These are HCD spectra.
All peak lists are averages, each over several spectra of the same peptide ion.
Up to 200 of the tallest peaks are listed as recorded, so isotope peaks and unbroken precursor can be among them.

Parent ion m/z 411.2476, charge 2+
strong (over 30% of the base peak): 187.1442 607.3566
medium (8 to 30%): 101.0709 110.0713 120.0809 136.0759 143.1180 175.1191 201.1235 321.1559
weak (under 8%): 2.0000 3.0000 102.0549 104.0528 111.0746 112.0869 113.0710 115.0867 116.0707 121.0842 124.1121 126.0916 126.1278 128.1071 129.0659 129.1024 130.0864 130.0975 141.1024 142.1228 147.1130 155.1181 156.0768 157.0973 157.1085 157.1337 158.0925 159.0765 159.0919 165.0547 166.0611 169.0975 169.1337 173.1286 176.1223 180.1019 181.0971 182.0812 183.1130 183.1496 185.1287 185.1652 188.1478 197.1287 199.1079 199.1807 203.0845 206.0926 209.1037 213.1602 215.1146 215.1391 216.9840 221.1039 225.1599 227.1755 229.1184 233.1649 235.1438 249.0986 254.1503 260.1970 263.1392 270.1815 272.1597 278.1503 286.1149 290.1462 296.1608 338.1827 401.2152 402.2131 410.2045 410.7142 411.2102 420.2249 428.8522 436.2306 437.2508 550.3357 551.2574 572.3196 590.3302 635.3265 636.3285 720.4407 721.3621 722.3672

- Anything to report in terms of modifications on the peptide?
  No, none to report.

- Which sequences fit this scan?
  TIGLVYR 99%

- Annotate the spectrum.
  175.1191 [y1]; 338.1827 [y2]; 437.2508 [y3]; 550.3357 [y4]; 607.3566 [y5]; 720.4407 [y6]; 215.1391 [b2]; 272.1597 [b3]; 157.1085 [y1-H2O]; 158.0925 [y1-NH3]; 321.1559 [y2-NH3]; 420.2249 [y3-NH3]; 590.3302 [y5-NH3]; 197.1287 [b2-H2O]; 254.1503 [b3-H2O]; 187.1442 [a2]; 185.1652 [int. LV-CO]; 213.1602 [int. LV]; 235.1438 [int. VY-CO]; 263.1392 [int. VY]; 270.1815 [int. GLV]; 112.0869 [imm R-NH3]; 136.0759 [imm Y]; 176.1223 [y1 13C]; 188.1478 [a2 13C]

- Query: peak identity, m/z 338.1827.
  m/z 338.1827 is due to y2, that is, the last 2 residues (YR), charge 1+.

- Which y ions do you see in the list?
  y1, y2, y3, y4, y5 and y6.

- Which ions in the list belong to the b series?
  b2 and b3.